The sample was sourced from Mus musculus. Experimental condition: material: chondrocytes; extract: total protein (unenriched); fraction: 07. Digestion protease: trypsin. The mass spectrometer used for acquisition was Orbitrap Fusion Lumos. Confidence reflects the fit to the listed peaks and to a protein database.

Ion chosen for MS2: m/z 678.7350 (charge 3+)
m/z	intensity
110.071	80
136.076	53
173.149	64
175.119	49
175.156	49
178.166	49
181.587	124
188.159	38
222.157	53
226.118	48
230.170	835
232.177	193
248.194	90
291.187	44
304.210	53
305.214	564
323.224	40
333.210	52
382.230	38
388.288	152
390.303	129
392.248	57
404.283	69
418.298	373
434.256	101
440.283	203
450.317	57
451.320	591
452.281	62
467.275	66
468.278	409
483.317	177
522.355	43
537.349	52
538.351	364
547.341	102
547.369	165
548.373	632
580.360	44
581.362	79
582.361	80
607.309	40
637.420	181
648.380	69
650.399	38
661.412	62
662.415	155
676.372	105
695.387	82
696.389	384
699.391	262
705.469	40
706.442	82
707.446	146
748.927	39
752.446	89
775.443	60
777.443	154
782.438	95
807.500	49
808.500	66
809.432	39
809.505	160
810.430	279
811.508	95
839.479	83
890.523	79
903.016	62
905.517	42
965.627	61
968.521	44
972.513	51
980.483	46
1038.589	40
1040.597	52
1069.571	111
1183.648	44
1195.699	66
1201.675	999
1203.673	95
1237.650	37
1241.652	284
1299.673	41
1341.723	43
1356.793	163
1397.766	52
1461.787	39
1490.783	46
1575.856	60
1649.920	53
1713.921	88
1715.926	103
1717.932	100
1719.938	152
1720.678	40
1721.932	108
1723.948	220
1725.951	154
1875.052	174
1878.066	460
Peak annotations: 305.214 [tag ion], 390.303 [a1], 418.298 [b1], 451.320 [y1], 483.317 [b3^2], 538.351 [y2], 637.420 [y3], 699.391 [b7^2], 748.927 [b8^2], 752.446 [y4], 839.479 [y5], 965.627 [b3], 968.521 [y6], 1069.571 [y7], 1397.766 [b7]
Ranked matches:
1. [TMTpro]-LK[TMTpro]DTESDVSK[TMTpro] [99%]
Chemical formula: C70[13C]21H155N15[15N]6O29 | Precursor error: +0.3 ppm | Explained intensity: 23% | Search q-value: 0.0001 | Precursor neutral mass: 2033.183 Da | Residues the ladder does not order: K2-D3